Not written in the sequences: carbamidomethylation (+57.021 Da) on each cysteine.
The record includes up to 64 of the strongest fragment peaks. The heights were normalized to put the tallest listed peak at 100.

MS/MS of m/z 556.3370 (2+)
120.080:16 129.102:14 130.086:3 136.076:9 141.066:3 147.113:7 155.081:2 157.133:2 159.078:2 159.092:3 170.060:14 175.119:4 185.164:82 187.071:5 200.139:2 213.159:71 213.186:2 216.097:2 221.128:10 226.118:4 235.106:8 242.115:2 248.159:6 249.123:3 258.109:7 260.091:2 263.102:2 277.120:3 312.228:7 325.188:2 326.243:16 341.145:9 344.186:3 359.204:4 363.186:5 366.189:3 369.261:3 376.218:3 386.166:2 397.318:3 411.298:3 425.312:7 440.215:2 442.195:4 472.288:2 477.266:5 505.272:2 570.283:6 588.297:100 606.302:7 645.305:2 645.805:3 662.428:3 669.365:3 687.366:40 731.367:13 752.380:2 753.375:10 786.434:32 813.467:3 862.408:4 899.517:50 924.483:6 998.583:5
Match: IVIVVPQDTK
Est. probability: 99%
PTMs: none | Monoisotopic mass: 1110.6649 Da | Share of listed intensity explained: 72% | Cleavages seen: 8 of 9 | Protein: Elongator complex protein 1 (Elp1, G3H9F5) | Protein's organism: Cricetulus griseus | Order not fixed by the main ion series: P6-Q7
Fragment matches: 129.102 is y1-H2O, 130.086 is y1-NH3, 147.113 is y1, 185.164 is a2, 213.159 is b2, 226.118 is int PQ, 248.159 is y2, 312.228 is int VIV, 325.188 is int VPQ, 326.243 is b3, 341.145 is int PQD, 344.186 is y6++, 363.186 is y3, 397.318 is a4, 411.298 is int VIVV, 425.312 is b4, 440.215 is int VPQD, 442.195 is int PQDT, 570.283 is y5-H2O, 588.297 is y5, 687.366 is y6, 786.434 is y7, 899.517 is y8, 998.583 is y9
Looks chimeric with: ADALQAGASQFETSAAK/3 at m/z 555.94, with 187.071 is b2, 258.109 is b3, 376.218 is y4, 477.266 is y5, 753.375 is y7

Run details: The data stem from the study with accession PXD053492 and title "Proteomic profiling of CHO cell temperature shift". Material from Cricetulus griseus was analysed. Sample details: strain: CHO-K1 (monoclonal antibody producing); material: cells; medium: SFM-II; treatment: temperature shift to 31 °C. enzyme=trypsin. Instrument: Orbitrap Eclipse, HCD.